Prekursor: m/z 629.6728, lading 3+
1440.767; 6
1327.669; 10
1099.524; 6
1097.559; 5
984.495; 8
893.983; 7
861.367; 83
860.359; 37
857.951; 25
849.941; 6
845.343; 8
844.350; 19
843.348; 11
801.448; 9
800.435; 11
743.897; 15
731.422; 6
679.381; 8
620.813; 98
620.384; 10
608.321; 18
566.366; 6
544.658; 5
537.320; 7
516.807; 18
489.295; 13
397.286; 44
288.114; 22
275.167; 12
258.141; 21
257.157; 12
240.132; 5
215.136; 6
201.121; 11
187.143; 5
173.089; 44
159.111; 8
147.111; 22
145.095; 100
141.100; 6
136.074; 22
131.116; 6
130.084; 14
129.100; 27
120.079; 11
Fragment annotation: y1-H2O at 129.100, y1-NH3 at 130.084, a2 at 145.095, y1 at 147.111, b2 at 173.089, y2-H2O at 257.157, y2-NH3 at 258.141, y2 at 275.167, b3 at 288.114, y4 at 489.295, y11++ at 679.381, y6 at 731.422, y12++ at 743.897, y13++ at 800.435, y14++ at 857.951
Proposed peptide: TADIEDRLIELETLQK
Confidence: 99%
Competing matches: -
Mods: none
Formula: C81H139N21O30
Theoretical neutral mass: 1885.9997 Da
Error: -1.6 ppm
Matched intensity: 41%
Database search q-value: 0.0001
Residues the ladder does not order: T1-A2, D6-E10, L11-E12, T13-L14

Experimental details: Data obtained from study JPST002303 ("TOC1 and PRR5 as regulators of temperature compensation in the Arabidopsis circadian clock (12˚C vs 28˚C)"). Organism of origin: Arabidopsis thaliana. Digestion was done with trypsin. These are HCD spectra acquired on Orbitrap Exploris 480.